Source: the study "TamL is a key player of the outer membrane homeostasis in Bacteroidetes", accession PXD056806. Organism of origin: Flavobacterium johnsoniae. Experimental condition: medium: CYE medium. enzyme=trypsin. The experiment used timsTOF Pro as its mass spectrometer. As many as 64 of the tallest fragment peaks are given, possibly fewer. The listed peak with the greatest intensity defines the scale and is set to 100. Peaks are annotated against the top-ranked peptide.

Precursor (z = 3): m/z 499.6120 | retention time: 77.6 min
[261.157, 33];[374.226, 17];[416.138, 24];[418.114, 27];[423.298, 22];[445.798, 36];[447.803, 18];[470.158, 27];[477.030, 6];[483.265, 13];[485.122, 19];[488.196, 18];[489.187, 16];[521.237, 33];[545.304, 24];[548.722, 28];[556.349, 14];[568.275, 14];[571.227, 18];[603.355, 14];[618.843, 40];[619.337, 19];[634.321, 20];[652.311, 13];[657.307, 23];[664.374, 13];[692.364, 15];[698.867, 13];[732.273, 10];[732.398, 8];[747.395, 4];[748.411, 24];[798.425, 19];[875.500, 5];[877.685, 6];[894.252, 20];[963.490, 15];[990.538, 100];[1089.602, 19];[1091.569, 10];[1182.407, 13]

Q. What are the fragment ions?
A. 990.538 -> y9+, 618.843 -> y11++, 261.157 -> b2+, 521.237 -> y5+, 545.304 -> y10++, 634.321 -> y6+, 1089.602 -> y10+, 692.364 -> y12++, 732.398 -> b6-H2O+, 875.500 -> y8+, 747.395 -> y7+

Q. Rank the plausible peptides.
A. LFFVDKLIDMGAK
Conf.: 99%

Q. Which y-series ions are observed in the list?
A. y5, y6, y7, y8, y9, y10, y11 and y12.